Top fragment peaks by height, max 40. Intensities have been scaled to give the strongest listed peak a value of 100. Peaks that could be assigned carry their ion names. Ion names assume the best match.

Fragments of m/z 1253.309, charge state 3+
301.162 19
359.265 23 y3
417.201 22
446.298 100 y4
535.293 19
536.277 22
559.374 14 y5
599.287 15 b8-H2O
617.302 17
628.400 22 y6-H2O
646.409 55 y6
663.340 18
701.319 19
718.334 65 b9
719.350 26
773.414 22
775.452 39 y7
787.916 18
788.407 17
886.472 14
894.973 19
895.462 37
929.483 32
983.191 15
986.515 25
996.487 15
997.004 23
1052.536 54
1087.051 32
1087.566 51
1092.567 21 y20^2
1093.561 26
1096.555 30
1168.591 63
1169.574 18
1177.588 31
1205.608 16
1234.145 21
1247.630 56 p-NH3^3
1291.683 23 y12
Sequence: GVGSTAGSTPLYVVDGILTSDISYLSNSDIESISVLK
Posterior probability: 60%
Lower-ranked matches: none
Measured neutral mass: 3756.905 Da

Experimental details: Sampled organism(s): Flavobacterium sp. F52. Sample details: strain: DSM2064 (UW101); material: whole cells; medium: minimal A medium with xyloglucan. Protein cleavage by trypsin. These spectra were measured on Orbitrap Fusion.